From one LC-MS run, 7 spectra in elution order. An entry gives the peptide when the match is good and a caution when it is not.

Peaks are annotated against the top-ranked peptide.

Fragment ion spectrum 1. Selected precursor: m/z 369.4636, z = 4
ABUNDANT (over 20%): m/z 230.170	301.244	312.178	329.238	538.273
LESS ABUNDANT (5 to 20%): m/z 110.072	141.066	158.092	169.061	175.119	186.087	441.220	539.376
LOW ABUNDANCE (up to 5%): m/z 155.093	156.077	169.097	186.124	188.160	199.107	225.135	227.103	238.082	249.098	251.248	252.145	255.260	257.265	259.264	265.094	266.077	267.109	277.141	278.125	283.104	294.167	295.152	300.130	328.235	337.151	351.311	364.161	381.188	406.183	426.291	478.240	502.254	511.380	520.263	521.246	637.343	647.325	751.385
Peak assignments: y1 175.119, y2 312.178, y3 441.220, y4 538.273, y5 637.343, y6 751.385, b1 329.238, b2 426.291, b3 539.376, y1-NH3 158.092, y2-H2O 294.167, y2-NH3 295.152, y4-H2O 520.263, y4-NH3 521.246, a1 301.244, a3 511.380, int NA 186.087, int PE-CO 199.107, int PE 227.103, int EH-H2O 249.098, int EH 267.109, int NAN 300.130, int PEH 364.161, immonium H 110.072, cleaved tag 230.170
Top candidate: [TMT6plex]-VPLNANVPEHR
Assignment confidence: 99%

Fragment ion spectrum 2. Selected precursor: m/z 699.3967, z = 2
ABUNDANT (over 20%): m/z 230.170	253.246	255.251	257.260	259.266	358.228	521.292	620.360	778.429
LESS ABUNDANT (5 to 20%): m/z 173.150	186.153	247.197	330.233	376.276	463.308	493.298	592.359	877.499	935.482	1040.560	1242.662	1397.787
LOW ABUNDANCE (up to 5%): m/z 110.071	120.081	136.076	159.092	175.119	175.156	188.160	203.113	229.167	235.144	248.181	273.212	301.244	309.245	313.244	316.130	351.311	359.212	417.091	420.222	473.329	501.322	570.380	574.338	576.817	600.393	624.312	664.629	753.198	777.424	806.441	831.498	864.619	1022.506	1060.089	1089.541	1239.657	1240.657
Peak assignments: y1 376.276, y2 463.308, y4 778.429, y5 877.499, y6 1040.560, b1 358.228, b2 521.292, b3 620.360, b4 806.441, b5 935.482, b6 1022.506, y3-H2O 574.338, a1 330.233, a2 493.298, p 1397.787, immonium Y 136.076, immonium W 159.092, cleaved tag 230.170
Top candidate: [TMT6plex]-QYVWESK[TMT6plex]
Assignment confidence: 99%

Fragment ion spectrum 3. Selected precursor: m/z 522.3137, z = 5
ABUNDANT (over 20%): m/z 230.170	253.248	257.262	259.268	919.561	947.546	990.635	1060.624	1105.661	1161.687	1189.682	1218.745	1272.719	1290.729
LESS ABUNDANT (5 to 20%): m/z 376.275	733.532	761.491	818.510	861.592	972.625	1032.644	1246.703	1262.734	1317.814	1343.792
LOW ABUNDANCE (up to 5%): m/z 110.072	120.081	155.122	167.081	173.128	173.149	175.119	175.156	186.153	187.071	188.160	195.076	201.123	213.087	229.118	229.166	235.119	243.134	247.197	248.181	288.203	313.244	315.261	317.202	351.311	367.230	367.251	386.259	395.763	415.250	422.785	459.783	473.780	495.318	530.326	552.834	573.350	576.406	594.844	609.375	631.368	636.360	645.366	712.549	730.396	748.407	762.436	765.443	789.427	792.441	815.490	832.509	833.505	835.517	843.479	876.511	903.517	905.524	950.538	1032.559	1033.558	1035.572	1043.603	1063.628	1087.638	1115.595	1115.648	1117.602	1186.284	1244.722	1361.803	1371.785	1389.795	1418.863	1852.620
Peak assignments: y1 376.275, y2 733.532, y3 861.592, y4 990.635, y5 1105.661, y6 1218.745, y7 1317.814, y8 1418.863, b1 317.202, b3 761.491, b4 818.510, b7 1189.682, b8 1290.729, b9 1389.795, y3-NH3++ 422.785, y4-H2O 972.625, y9-H2O++ 765.443, b8-H2O 1272.719, b9-H2O 1371.785, a7 1161.687, a8 1262.734, a9 1361.803, int TV-CO 173.128, int GE 187.071, int TV 201.123, int LD 229.118, int EL 243.134, int DEQK[TMT6plex] 730.396, cleaved tag 230.170
Top candidate: [TMT6plex]-SSK[TMT6plex]GELETVLDEQK[TMT6plex]K[TMT6plex]
Assignment confidence: 99%

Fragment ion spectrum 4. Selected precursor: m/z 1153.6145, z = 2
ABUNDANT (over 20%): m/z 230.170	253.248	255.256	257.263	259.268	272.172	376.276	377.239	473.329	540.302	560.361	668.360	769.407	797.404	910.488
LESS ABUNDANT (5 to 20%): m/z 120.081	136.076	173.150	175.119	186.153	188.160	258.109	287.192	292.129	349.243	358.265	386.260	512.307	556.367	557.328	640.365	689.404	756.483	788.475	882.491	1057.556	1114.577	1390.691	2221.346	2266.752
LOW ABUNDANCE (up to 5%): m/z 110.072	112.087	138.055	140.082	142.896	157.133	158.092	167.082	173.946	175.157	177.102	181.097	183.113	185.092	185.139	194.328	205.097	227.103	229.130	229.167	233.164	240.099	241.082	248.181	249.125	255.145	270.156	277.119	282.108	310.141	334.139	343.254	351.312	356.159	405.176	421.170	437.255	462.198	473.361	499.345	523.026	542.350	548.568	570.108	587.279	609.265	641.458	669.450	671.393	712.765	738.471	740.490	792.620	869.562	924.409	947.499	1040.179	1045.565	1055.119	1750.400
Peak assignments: y1 376.276, y2 473.329, y3 560.361, y4 689.404, y5 788.475, y7 1045.565, b1 377.239, b2 540.302, b3 668.360, b4 797.404, b5 910.488, b6 1057.556, b7 1114.577, b9 1390.691, y1-H2O 358.265, y3-H2O 542.350, y4-H2O 671.393, a1 349.243, a2 512.307, a3 640.365, a4 769.407, a5 882.491, int GFE 334.139, int FEQ 405.176, int YQE 421.170, int GFEQ 462.198, immonium F 120.081, immonium Y 136.076, cleaved tag 230.170
Top candidate: [TMT6plex]-FYQEIFGFEQVESPK[TMT6plex]
Assignment confidence: 99%

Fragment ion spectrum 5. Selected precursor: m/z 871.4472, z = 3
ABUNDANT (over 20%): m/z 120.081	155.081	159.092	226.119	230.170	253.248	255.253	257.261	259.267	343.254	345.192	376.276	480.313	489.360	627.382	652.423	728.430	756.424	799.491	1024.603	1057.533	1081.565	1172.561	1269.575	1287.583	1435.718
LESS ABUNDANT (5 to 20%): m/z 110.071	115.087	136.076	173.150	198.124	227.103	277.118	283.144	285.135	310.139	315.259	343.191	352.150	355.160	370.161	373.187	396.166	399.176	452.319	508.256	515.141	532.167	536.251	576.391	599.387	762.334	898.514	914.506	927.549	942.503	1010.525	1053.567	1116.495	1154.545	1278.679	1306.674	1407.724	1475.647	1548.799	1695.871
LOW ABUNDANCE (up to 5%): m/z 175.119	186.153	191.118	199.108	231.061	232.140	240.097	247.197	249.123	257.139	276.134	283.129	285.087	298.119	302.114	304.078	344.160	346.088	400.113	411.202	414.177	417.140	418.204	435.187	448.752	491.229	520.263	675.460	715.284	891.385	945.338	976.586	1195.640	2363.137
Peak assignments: y1 376.276, y2 489.360, y3 652.423, y4 799.491, y6 927.549, y7 1024.603, b1 343.254, b2 480.313, b3 627.382, b4 756.424, b5 942.503, b6 1057.533, b7 1172.561, b8 1287.583, b10 1475.647, b6-H2O++ 520.263, b7-H2O 1154.545, b8-H2O 1269.575, a1 315.259, a2 452.319, a3 599.387, a4 728.430, a5 914.506, p++ 1306.674, int PG 155.081, int PGA 226.119, int DD 231.061, int FE-CO 249.123, int HF-CO 257.139, int GAF 276.134, int FE 277.118, int HF 285.135, int WD 302.114, int DDD 346.088, int PGAF 373.187, int HFE-H2O 396.166, int HFE 414.177, int WDD 417.140, int WDDD 532.167, int PGAFY 536.251, immonium H 110.071, immonium F 120.081, immonium Y 136.076, immonium W 159.092, cleaved tag 230.170
Top candidate: [TMT6plex]-IHFEWDDDMGIPGAFYIK[TMT6plex]
Assignment confidence: 99%

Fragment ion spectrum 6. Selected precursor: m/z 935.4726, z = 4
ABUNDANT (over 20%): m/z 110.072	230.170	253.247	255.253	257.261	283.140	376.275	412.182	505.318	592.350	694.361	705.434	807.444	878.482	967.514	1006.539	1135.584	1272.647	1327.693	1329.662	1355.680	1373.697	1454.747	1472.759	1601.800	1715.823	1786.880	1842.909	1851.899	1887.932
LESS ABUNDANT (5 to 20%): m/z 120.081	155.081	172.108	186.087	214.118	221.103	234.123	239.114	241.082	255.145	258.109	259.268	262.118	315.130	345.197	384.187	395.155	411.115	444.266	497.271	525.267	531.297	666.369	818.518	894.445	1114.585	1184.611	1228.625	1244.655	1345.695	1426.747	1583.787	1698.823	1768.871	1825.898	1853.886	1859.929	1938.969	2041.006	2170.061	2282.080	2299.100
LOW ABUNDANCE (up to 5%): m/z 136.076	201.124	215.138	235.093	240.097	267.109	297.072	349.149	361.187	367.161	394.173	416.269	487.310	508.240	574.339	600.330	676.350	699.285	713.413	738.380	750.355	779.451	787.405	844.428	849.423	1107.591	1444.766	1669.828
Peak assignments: y1 376.275, y2 505.318, y3 592.350, y4 705.434, y5 818.518, y6 967.514, y7 1114.585, y8 1228.625, y9 1327.693, b1 345.197, b2 444.266, b3 531.297, b4 694.361, b5 807.444, b6 878.482, b7 1006.539, b8 1135.584, b9 1272.647, b10 1373.697, b11 1472.759, b12 1601.800, b14 1786.880, b15 1887.932, b18 2170.061, b19 2299.100, y2-H2O 487.310, y3-H2O 574.339, b4-H2O 676.350, b10-H2O 1355.680, b11-H2O 1454.747, b12-H2O 1583.787, b13-NH3 1698.823, b13-H2O++ 849.423, b14-H2O 1768.871, b19-NH3 2282.080, a2 416.269, a4 666.369, a5 779.451, a8 1107.591, a9 1244.655, a10 1345.695, a11 1444.766, a15 1859.929, int PG 155.081, int NA 186.087, int TV 201.124, int VN 214.118, int HT-H2O 221.103, int NF-CO 234.123, int HT 239.114, int QE-H2O 240.097, int QE 258.109, int NF 262.118, int EH 267.109, int PGQ 283.140, int FC[+45.9877] 297.072, int ENA 315.130, int VNF 361.187, int NATP 384.187, int NFC[+45.9877] 411.115, int PGQE 412.182, int PGQEI 525.267, immonium H 110.072, immonium F 120.081, immonium Y 136.076, cleaved tag 230.170
Top candidate: [+229.1629]-DVSYIAQEHTVENATPGQEIVNFC[+45.9877]LLSEK[+229.1629]
Assignment confidence: 90%

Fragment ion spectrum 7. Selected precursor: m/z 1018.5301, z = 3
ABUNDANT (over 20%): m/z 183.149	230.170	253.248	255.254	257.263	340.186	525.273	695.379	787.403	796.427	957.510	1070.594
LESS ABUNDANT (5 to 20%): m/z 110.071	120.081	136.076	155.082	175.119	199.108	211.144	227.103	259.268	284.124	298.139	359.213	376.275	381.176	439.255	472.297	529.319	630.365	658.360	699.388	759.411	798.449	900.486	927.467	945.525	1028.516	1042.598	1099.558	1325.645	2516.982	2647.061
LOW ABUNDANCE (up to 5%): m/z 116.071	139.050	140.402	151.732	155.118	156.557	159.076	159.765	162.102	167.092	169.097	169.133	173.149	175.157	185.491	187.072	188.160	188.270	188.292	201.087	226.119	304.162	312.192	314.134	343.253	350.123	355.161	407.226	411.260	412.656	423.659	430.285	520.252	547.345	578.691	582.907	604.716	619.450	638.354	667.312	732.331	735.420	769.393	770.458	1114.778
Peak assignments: y1 376.275, y2 525.273, y3 638.354, y4 695.379, y5 796.427, y6 927.467, y7 1028.516, y8 1099.558, y10 1325.645, b1 359.213, b2 472.297, b3 529.319, b4 658.360, b5 787.403, b6 900.486, b7 957.510, b8 1070.594, b5-H2O 769.393, a4 630.365, a5 759.411, a8 1042.598, int GP 155.082, int TG 159.076, int IP-CO 183.149, int GE 187.072, int PE-CO 199.108, int EA 201.087, int IP 211.144, int PE 227.103, int GPE 284.124, int PEA 298.139, int PIE 340.186, int GPEA 355.161, int PIEV 439.255, immonium Y 136.076, cleaved tag 230.170
Top candidate: [+229.1629]-ELGEEIGIPIEVYGPEATMTGIC[+45.9877]K[+229.1629]
Assignment confidence: 45%
Other candidates: [+229.1629]-ELGEEIGIPLEVYGPEATMTGIC[+45.9877]K[+229.1629], probability 45%

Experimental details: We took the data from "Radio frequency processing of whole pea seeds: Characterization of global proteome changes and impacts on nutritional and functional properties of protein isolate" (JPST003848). The sample was obtained from Lathyrus oleraceus subsp. oleraceus. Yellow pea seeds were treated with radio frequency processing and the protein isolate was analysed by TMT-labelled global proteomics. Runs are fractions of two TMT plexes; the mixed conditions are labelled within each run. Sample conditions: material: seed protein isolate. Proteins were subjected to digestion with trypsin. What were the spectra measured on? Q Exactive.